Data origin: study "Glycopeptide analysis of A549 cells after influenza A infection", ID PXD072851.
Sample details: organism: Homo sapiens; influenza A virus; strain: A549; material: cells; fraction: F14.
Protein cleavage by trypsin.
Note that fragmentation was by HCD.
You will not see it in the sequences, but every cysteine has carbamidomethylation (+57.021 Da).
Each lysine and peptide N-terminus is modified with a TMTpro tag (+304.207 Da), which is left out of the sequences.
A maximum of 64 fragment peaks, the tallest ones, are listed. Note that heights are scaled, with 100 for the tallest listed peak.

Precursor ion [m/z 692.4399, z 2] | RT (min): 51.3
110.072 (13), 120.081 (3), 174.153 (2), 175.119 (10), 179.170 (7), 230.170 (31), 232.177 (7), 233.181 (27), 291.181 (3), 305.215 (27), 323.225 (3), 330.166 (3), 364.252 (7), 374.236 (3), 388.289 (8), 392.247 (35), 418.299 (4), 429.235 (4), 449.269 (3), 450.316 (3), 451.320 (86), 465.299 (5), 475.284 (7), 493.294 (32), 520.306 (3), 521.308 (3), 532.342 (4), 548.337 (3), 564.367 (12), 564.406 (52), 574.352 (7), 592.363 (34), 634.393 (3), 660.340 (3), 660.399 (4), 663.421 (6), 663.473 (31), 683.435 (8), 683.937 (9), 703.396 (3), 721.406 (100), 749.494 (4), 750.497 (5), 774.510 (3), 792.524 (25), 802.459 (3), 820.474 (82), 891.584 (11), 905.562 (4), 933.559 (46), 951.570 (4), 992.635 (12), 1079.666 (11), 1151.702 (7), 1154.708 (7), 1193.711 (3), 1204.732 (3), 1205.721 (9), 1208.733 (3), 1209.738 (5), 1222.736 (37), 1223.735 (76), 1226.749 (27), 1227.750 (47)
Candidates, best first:
  STVEVIK, leaning
  STVEVLK, doubtful
The I/L forms fit the peaks equally well.
Explained peaks for the first candidate:
721.406: b4
451.320: y1
820.474: b5
564.406: y2
933.559: b6
392.247: b1
592.363: b3
493.294: b2
663.473: y3
305.215: tag ion
564.367: a3
992.635: y6
891.584: y5
683.937: prec-H2O²⁺ 13C
683.435: prec-H2O²⁺
475.284: b2-H2O
574.352: b3-H2O
364.252: a1
465.299: a2
905.562: a6
429.235: internal TVEV
330.166: internal TVE
774.510: y4-H2O
802.459: b5-H2O
703.396: b4-H2O